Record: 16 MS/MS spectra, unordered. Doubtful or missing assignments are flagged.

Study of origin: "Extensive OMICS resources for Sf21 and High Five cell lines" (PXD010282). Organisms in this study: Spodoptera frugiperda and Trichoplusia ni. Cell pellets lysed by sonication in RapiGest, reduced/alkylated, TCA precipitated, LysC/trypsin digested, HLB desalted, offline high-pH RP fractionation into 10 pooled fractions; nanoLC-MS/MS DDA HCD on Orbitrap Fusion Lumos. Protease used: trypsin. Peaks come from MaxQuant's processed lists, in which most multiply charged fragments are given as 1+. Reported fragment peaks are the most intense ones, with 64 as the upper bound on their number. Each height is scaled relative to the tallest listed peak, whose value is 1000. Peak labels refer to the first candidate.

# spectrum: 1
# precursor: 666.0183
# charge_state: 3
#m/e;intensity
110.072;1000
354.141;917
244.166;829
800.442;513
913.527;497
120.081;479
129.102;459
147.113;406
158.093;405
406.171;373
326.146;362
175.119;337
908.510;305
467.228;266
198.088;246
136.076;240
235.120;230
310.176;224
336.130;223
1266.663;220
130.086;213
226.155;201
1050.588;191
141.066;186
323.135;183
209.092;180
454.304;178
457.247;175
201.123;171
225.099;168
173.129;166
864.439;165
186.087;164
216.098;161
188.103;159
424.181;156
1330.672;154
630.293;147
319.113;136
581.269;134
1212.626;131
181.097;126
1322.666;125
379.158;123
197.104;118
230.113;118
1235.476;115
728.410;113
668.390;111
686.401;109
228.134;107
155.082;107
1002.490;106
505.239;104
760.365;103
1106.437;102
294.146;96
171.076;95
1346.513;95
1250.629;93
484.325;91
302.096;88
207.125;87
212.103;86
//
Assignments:
- 147.113: y1
- 244.166: y2
- 454.304: y4
- 908.510: y8
- 129.102: y1-H2O
- 130.086: y1-NH3
- 226.155: y2-H2O
- 209.092: b2-H2O
- 323.135: b3-H2O
- 424.181: b4-H2O
- 110.072: immonium H
Likeliest peptide: EPNTVLEAPHPDEIPLPK
Match probability: 90%
Lower-ranked matches: none

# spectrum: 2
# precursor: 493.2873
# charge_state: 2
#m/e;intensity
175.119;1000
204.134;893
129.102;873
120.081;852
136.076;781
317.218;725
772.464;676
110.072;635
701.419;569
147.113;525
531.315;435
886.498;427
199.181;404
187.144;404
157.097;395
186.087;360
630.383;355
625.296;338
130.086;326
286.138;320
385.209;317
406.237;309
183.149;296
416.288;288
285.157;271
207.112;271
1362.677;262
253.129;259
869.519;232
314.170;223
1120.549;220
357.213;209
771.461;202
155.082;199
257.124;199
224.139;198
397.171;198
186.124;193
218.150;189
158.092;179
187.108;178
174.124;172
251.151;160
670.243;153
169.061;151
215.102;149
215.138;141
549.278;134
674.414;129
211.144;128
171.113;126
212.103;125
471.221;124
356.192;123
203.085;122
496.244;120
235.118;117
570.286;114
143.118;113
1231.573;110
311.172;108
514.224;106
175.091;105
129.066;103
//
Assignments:
- 147.113: y1
- 204.134: y2
- 317.218: y3
- 416.288: y4
- 531.315: y5
- 630.383: y6
- 701.419: y7
- 886.498: y9
- 157.097: b2
- 285.157: b3
- 356.192: b4
- 570.286: b6
- 130.086: y1-NH3
- 186.124: y2-H2O
- 187.108: y2-NH3
- 406.237: y8-H2O++
- 129.102: a2
- 257.124: internal GQA
- 286.138: internal AVD
- 314.170: internal VDV
- 385.209: internal AVDV
Likeliest peptide: VGQAVDVIGK
Match probability: 99%
Lower-ranked matches: none

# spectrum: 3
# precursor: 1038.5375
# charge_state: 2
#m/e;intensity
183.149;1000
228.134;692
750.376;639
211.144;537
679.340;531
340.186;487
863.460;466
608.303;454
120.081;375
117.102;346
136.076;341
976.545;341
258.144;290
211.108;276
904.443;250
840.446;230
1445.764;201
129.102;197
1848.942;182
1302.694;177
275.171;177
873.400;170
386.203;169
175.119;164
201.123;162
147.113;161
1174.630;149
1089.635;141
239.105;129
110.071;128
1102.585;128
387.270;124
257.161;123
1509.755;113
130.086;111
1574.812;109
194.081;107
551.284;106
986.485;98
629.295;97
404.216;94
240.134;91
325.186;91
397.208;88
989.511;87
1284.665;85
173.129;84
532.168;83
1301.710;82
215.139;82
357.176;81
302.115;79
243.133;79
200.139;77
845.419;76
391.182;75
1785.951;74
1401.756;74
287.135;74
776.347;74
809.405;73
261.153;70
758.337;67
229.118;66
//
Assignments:
- 147.113: y1
- 275.171: y2
- 404.216: y3
- 551.284: y4
- 608.303: y5
- 679.340: y6
- 750.376: y7
- 863.460: y8
- 976.545: y9
- 1089.635: y10
- 1509.755: y14
- 1848.942: y17
- 228.134: b2
- 325.186: b3
- 129.102: y1-H2O
- 130.086: y1-NH3
- 257.161: y2-H2O
- 258.144: y2-NH3
- 386.203: y3-H2O
- 1301.710: y12-CH4SO
- 1445.764: y14-CH4SO
- 1574.812: y15-CH4SO
- 211.108: b2-NH3
- 200.139: a2
- 183.149: internal PI-CO
- 211.144: internal PI
- 215.139: internal IE-CO
- 243.133: internal IE
- 340.186: internal PIE
- 397.208: internal PIEG
- 120.081: immonium F
Likeliest peptide: VQPIEGSM[Oxidation]ELLLAAGFEQK
Match probability: 99%
Lower-ranked matches: none

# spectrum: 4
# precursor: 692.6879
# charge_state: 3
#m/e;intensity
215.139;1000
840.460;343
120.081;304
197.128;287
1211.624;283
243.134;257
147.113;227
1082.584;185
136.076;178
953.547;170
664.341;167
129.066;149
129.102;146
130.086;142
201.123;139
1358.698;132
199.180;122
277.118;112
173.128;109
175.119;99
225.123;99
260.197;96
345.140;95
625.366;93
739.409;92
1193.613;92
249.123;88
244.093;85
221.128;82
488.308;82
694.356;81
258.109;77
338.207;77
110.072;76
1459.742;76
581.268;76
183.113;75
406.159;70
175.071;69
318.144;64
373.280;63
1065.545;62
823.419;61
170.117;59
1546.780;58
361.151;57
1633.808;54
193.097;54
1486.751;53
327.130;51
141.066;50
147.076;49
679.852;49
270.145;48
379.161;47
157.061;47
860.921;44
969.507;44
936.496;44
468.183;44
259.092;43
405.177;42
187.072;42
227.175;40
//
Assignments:
- 147.113: y1
- 260.197: y2
- 373.280: y3
- 488.308: y4
- 625.366: y5
- 739.409: y6
- 840.460: y7
- 953.547: y8
- 1082.584: y9
- 1211.624: y10
- 1358.698: y11
- 679.852: y11++
- 1459.742: y12
- 1546.780: y13
- 1633.808: y14
- 860.921: y15++
- 243.134: b2
- 129.102: y1-H2O
- 130.086: y1-NH3
- 1193.613: y10-H2O
- 225.123: b2-H2O
- 338.207: b3-H2O
- 215.139: a2
- 147.076: internal SS-CO
- 157.061: internal SS-H2O
- 173.128: internal LS-CO
- 175.071: internal SS
- 183.113: internal LS-H2O
- 199.180: internal IL-CO
- 201.123: internal LS
- 221.128: internal TF-CO
- 227.175: internal IL
- 249.123: internal TF
- 259.092: internal EE
- 277.118: internal FE
- 406.159: internal FEE
- 468.183: internal TNHD
- 110.072: immonium H
- 120.081: immonium F
Likeliest peptide: EILSSSTFEEITNHDLLK
Match probability: 99%
Lower-ranked matches: none

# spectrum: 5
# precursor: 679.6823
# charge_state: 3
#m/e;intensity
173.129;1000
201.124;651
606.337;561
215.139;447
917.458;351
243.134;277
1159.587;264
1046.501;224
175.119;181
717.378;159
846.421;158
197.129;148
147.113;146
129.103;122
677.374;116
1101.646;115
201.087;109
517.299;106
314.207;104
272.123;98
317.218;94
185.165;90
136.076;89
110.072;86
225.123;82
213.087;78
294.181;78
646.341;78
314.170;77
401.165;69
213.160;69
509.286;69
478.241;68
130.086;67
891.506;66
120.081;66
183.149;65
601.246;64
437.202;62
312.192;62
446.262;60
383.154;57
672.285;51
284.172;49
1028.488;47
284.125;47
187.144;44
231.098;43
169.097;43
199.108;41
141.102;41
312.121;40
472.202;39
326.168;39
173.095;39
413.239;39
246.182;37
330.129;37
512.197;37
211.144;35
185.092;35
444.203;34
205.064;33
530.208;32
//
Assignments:
- 147.113: y1
- 284.172: y2
- 509.286: y4
- 606.337: y5
- 677.374: y6
- 891.506: y8
- 1101.646: y10
- 243.134: b2
- 129.103: y1-H2O
- 130.086: y1-NH3
- 225.123: b2-H2O
- 215.139: a2
- 294.181: internal TPL-H2O
- 312.192: internal TPL
- 413.239: internal TPLT
- 110.072: immonium H
Likeliest peptide: ELETAGM[Oxidation]STPLTLAPPQHK
Match probability: 90%
Lower-ranked matches: none

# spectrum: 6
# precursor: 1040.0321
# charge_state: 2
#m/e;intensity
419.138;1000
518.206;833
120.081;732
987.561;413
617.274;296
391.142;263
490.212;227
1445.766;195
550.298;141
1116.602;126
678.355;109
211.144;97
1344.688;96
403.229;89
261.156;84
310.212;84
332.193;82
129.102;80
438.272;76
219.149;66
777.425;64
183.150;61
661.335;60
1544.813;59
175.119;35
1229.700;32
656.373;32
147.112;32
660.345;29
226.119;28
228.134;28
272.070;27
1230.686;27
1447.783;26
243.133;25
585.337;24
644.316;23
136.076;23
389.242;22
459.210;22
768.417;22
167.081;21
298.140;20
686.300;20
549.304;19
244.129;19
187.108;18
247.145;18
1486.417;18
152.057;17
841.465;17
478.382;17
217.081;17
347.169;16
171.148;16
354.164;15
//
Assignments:
- 147.112: y1
- 261.156: y2
- 332.193: y3
- 403.229: y4
- 550.298: y5
- 678.355: y6
- 777.425: y7
- 987.561: y9
- 1116.602: y10
- 1229.700: y11
- 1445.766: y13
- 1544.813: y14
- 129.102: y1-H2O
- 244.129: y2-NH3
- 661.335: y6-NH3
- 310.212: internal PIV
- 347.169: internal QFA
- 438.272: internal PIVQ
- 459.210: internal SELE
- 585.337: internal PIVQF
- 656.373: internal PIVQFA
- 120.081: immonium F
Likeliest peptide: C[Carbamidomethyl]GAFVVSELEPIVQFAANK
Match probability: 99%
Lower-ranked matches: none

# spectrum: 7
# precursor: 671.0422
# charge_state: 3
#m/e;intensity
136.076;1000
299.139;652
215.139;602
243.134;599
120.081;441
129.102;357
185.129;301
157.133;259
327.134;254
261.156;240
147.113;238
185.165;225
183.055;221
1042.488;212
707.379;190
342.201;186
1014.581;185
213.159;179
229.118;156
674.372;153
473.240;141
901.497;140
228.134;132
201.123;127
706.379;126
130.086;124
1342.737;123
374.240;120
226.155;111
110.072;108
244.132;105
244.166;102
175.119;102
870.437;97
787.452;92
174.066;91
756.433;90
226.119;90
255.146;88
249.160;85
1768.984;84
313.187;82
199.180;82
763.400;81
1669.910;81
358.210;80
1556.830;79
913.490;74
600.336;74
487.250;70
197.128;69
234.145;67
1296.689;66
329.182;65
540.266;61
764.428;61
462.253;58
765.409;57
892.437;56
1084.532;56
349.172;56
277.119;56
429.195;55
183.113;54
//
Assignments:
- 147.113: y1
- 261.156: y2
- 374.240: y3
- 913.490: y8
- 1342.737: y12
- 1556.830: y14
- 1669.910: y15
- 1768.984: y16
- 243.134: b2
- 342.201: b3
- 129.102: y1-H2O
- 130.086: y1-NH3
- 244.132: y2-NH3
- 215.139: a2
- 540.266: internal PDEVV
- 120.081: immonium F
Likeliest peptide: LEVLVDFGPKPDEVVLNK
Match probability: 90%
Lower-ranked matches: none

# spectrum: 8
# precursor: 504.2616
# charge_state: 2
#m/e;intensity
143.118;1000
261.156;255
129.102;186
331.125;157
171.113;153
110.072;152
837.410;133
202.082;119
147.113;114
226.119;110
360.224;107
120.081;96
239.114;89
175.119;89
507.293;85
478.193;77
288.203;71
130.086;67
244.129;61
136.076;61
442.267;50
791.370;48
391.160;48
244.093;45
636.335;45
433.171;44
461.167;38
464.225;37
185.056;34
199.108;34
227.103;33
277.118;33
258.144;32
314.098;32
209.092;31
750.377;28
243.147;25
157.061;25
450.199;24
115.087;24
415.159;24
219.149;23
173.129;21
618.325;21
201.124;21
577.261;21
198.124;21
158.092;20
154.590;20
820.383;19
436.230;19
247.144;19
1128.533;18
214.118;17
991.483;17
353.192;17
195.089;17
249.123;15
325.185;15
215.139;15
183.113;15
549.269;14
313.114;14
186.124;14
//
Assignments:
- 147.113: y1
- 261.156: y2
- 360.224: y3
- 507.293: y4
- 636.335: y5
- 750.377: y6
- 837.410: y7
- 171.113: b2
- 258.144: b3
- 129.102: y1-H2O
- 130.086: y1-NH3
- 243.147: y2-H2O
- 244.129: y2-NH3
- 618.325: y5-H2O
- 820.383: y7-NH3
- 143.118: a2
- 173.129: internal IS-CO
- 183.113: internal IS-H2O
- 186.124: internal VN-CO
- 201.124: internal IS
- 202.082: internal SN
- 214.118: internal VN
- 219.149: internal FV-CO
- 244.093: internal NE
- 247.144: internal FV
- 249.123: internal EF-CO
- 277.118: internal EF
- 313.114: internal SNE-H2O
- 331.125: internal SNE
- 391.160: internal NEF
- 478.193: internal SNEF
- 120.081: immonium F
Likeliest peptide: GISNEFVNK
Match probability: 99%
Lower-ranked matches: none

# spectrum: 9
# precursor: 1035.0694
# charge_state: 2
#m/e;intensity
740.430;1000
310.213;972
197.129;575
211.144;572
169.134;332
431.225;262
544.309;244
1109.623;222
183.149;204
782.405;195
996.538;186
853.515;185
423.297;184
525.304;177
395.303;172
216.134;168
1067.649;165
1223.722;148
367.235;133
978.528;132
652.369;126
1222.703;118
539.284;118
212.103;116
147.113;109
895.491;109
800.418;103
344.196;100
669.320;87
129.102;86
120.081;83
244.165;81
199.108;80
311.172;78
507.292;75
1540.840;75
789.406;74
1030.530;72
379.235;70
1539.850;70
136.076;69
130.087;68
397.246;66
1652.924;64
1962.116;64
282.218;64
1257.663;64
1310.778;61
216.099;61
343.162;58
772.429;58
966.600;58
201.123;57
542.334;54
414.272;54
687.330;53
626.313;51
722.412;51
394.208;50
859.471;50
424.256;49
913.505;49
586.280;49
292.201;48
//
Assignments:
- 147.113: y1
- 978.528: b8
- 129.102: y1-H2O
- 130.087: y1-NH3
- 120.081: immonium F
- 136.076: immonium Y
Likeliest peptide: ALGFNRYRILSVVTM[Oxidation]GQK
Match probability: 60%
Lower-ranked matches: anything else, 40%

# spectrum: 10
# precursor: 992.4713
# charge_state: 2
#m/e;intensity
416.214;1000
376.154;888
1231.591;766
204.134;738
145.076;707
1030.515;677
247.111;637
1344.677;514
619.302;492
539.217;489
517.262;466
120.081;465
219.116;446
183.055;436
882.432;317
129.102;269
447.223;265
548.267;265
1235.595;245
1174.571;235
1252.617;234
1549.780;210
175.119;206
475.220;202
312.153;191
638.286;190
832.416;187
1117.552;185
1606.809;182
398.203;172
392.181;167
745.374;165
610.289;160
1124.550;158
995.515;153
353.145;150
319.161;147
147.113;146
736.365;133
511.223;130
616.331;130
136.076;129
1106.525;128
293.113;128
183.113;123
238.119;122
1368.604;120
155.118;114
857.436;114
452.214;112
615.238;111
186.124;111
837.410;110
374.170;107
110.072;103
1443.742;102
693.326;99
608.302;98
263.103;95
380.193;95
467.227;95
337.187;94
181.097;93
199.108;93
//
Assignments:
- 147.113: y1
- 204.134: y2
- 319.161: y3
- 416.214: y4
- 517.262: y5
- 616.331: y6
- 745.374: y7
- 882.432: y8
- 995.515: y9
- 1124.550: y10
- 1252.617: y11
- 1549.780: y14
- 1606.809: y15
- 263.103: b2
- 1368.604: b12
- 129.102: y1-H2O
- 186.124: y2-H2O
- 398.203: y4-H2O
- 1235.595: y11-NH3
- 615.238: b6-H2O
- 380.193: internal EIH
- 467.227: internal HEVT
- 110.072: immonium H
- 120.081: immonium F
Likeliest peptide: FDDGPTVQEIHEVTPDGK
Match probability: 99%
Lower-ranked matches: none

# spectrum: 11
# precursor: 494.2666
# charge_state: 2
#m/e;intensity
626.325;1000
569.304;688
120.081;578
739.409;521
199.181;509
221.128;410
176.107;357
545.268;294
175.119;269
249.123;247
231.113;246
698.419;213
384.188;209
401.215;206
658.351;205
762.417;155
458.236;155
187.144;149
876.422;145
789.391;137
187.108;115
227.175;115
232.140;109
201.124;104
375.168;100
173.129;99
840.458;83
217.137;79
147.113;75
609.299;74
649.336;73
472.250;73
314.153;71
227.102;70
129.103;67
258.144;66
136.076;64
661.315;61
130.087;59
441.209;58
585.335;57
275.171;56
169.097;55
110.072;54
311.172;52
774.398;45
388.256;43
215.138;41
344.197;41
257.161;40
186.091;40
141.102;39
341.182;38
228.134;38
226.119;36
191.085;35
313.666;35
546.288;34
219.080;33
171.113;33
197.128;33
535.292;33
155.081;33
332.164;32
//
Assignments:
- 175.119: y1
- 401.215: y3
- 472.250: y4
- 569.304: y5
- 626.325: y6
- 313.666: y6++
- 739.409: y7
- 840.458: y8
- 249.123: b2
- 384.188: y3-NH3
- 609.299: y6-NH3
- 231.113: b2-H2O
- 344.197: b3-H2O
- 221.128: a2
- 141.102: internal PA-CO
- 155.081: internal GP
- 169.097: internal PA
- 171.113: internal IG
- 187.144: internal TI-CO
- 197.128: internal TI-H2O
- 215.138: internal TI
- 226.119: internal GPA
- 227.102: internal PE
- 120.081: immonium F
Likeliest peptide: FTIGPAPER
Match probability: 99%
Lower-ranked matches: none

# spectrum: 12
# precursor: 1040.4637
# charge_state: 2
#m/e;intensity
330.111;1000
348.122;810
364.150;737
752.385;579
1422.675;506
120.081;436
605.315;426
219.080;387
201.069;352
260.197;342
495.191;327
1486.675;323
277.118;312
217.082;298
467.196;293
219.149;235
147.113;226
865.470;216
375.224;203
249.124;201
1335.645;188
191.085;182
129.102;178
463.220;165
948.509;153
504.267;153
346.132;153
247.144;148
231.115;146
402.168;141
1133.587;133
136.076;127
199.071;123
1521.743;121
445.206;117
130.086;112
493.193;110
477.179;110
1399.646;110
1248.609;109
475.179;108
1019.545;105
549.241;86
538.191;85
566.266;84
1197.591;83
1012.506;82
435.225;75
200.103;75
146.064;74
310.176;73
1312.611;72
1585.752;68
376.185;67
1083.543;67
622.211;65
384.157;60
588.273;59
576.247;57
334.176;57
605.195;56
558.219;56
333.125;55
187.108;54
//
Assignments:
- 147.113: y1
- 260.197: y2
- 375.224: y3
- 504.267: y4
- 605.315: y5
- 752.385: y6
- 865.470: y7
- 1012.506: y8
- 1083.543: y9
- 1197.591: y10
- 1312.611: y11
- 1399.646: y12
- 1486.675: y13
- 1585.752: y14
- 219.080: b2
- 348.122: b3
- 495.191: b4
- 129.102: y1-H2O
- 130.086: y1-NH3
- 948.509: y8-CH4SO
- 1019.545: y9-CH4SO
- 1133.587: y10-CH4SO
- 1248.609: y11-CH4SO
- 1335.645: y12-CH4SO
- 1422.675: y13-CH4SO
- 1521.743: y14-CH4SO
- 201.069: b2-H2O
- 330.111: b3-H2O
- 477.179: b4-H2O
- 576.247: b5-H2O
- 191.085: a2
- 467.196: a4
- 187.108: internal VS
- 199.071: internal SE-H2O
- 217.082: internal SE
- 219.149: internal FV-CO
- 231.115: internal FT-H2O
- 247.144: internal FV
- 249.124: internal FT
- 277.118: internal EF
- 333.125: internal NAM[Oxidation]
- 334.176: internal FVS
- 364.150: internal SEF
- 376.185: internal EFV
- 463.220: internal SEFV
- 493.193: internal FTED
- 120.081: immonium F
Likeliest peptide: MSEFVSSDNAM[Oxidation]IFTEDLK
Match probability: 99%
Lower-ranked matches: none

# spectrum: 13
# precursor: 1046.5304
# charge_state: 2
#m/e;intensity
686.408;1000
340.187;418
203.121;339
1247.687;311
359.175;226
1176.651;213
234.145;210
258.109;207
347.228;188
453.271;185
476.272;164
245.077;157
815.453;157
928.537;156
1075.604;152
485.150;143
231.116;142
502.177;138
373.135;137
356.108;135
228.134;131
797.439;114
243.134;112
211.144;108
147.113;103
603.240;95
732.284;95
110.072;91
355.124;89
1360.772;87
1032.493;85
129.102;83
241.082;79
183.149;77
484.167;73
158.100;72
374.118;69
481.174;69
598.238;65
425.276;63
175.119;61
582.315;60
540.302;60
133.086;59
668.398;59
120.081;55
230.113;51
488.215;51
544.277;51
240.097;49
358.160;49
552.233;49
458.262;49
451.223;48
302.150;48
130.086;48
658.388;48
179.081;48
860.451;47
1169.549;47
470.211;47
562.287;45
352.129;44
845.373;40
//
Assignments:
- 147.113: y1
- 234.145: y2
- 347.228: y3
- 476.272: y4
- 686.408: y6
- 815.453: y7
- 928.537: y8
- 1075.604: y9
- 1176.651: y10
- 1247.687: y11
- 1360.772: y12
- 231.116: b2
- 359.175: b3
- 488.215: b4
- 603.240: b5
- 732.284: b6
- 845.373: b7
- 129.102: y1-H2O
- 130.086: y1-NH3
- 458.262: y4-H2O
- 668.398: y6-H2O
- 797.439: y7-H2O
- 470.211: b4-H2O
- 203.121: a2
- 183.149: internal PL-CO
- 211.144: internal PL
- 228.134: internal VQ
- 230.113: internal QE-CO
- 240.097: internal QE-H2O
- 243.134: internal EI
- 245.077: internal ED
- 258.109: internal QE
- 340.187: internal LEP
- 355.124: internal QED-H2O
- 356.108: internal EDE-H2O
- 358.160: internal DEI
- 373.135: internal QED
- 374.118: internal EDE
- 453.271: internal LEPL
- 502.177: internal QEDE
- 540.302: internal PLEIS
- 120.081: immonium F
Likeliest peptide: MVQEDEIATFLEPLEISK
Match probability: 99%
Lower-ranked matches: none

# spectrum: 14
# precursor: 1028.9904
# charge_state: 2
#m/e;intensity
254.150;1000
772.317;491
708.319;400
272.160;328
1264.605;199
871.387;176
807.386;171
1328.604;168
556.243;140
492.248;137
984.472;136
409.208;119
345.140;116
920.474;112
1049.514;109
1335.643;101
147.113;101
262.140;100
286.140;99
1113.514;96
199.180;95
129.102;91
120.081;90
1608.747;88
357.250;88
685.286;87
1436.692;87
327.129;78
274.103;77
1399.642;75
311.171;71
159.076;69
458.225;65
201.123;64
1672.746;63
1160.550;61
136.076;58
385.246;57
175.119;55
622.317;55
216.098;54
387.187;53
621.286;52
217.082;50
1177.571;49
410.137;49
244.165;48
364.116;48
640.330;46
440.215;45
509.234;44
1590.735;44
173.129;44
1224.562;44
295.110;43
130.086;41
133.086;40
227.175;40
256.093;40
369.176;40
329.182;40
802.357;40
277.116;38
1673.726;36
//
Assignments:
- 147.113: y1
- 262.140: y2
- 409.208: y3
- 556.243: y4
- 685.286: y5
- 772.317: y6
- 871.387: y7
- 984.472: y8
- 1113.514: y9
- 621.286: y10++
- 1328.604: y11
- 1399.642: y12
- 1672.746: y15
- 159.076: b2
- 272.160: b3
- 385.246: b4
- 129.102: y1-H2O
- 130.086: y1-NH3
- 492.248: y4-CH4SO
- 708.319: y6-CH4SO
- 807.386: y7-CH4SO
- 920.474: y8-CH4SO
- 1049.514: y9-CH4SO
- 1177.571: y10-CH4SO
- 1264.605: y11-CH4SO
- 1335.643: y12-CH4SO
- 1436.692: y13-CH4SO
- 1608.747: y15-CH4SO
- 254.150: b3-H2O
- 640.330: b7-H2O
- 244.165: a3
- 357.250: a4
- 173.129: internal SI-CO
- 199.180: internal II-CO
- 201.123: internal SI
- 216.098: internal SQ
- 217.082: internal DT
- 227.175: internal II
- 256.093: internal GDT-H2O
- 274.103: internal GDT
- 286.140: internal IGD
- 295.110: internal M[Oxidation]F
- 327.129: internal SQE-H2O
- 345.140: internal SQE
- 364.116: internal SEM[Oxidation]
- 387.187: internal IGDT
- 410.137: internal M[Oxidation]FD
- 458.225: internal SQEL
- 120.081: immonium F
Likeliest peptide: ASIIGDTASQELVSEM[Oxidation]FDK
Match probability: 99%
Lower-ranked matches: none

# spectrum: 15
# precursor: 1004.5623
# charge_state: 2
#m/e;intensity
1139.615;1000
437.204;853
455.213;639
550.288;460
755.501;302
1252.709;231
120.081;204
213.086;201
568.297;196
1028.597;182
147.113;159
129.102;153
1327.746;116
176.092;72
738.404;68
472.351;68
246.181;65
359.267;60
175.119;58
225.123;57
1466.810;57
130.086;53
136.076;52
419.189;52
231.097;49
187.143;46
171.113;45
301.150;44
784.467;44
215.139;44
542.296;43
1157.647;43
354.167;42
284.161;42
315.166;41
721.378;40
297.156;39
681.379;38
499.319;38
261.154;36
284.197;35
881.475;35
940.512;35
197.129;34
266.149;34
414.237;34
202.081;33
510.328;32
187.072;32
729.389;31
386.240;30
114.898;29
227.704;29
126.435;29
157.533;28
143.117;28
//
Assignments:
- 147.113: y1
- 246.181: y2
- 359.267: y3
- 472.351: y4
- 755.501: y7
- 1028.597: y10
- 1157.647: y11
- 1327.746: y13
- 225.123: b2
- 354.167: b3
- 455.213: b4
- 568.297: b5
- 681.379: b6
- 738.404: b7
- 129.102: y1-H2O
- 130.086: y1-NH3
- 1252.709: y12-H2O
- 437.204: b4-H2O
- 550.288: b5-H2O
- 721.378: b7-NH3
- 197.129: a2
- 143.117: internal LG-CO
- 171.113: internal LG
- 187.072: internal EG
- 187.143: internal TL-CO
- 213.086: internal DP
- 215.139: internal TL
- 231.097: internal ET
- 266.149: internal PSV-H2O
- 284.161: internal PSV
- 284.197: internal LLG
- 510.328: internal PSVLL
Likeliest peptide: [Gln->pyro-Glu]-QLETLLGLEGTDPSVLLVK
Match probability: 99%
Lower-ranked matches: none

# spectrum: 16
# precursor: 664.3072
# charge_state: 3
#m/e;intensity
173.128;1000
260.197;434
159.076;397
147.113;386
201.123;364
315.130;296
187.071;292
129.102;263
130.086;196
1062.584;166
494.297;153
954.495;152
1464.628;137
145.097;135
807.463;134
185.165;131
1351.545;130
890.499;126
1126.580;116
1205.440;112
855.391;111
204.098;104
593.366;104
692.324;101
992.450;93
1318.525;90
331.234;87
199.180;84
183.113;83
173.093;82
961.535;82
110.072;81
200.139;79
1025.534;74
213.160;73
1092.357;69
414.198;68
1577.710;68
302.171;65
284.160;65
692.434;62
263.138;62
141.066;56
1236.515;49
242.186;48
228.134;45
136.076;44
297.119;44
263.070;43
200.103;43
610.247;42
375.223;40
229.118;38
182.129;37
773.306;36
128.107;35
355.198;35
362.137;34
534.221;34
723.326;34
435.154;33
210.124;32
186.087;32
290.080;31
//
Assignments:
- 147.113: y1
- 260.197: y2
- 375.223: y3
- 692.324: y6
- 855.391: y7
- 992.450: y8
- 1236.515: y10
- 1351.545: y11
- 1464.628: y12
- 1577.710: y13
- 187.071: b2
- 315.130: b3
- 414.198: b4
- 129.102: y1-H2O
- 130.086: y1-NH3
- 242.186: y2-H2O
- 610.247: y10-NH3++
- 297.119: b3-H2O
- 159.076: a2
- 110.072: immonium H
- 136.076: immonium Y
Likeliest peptide: DAQVILDEDHYGMEDIK
Match probability: 99%
Lower-ranked matches: none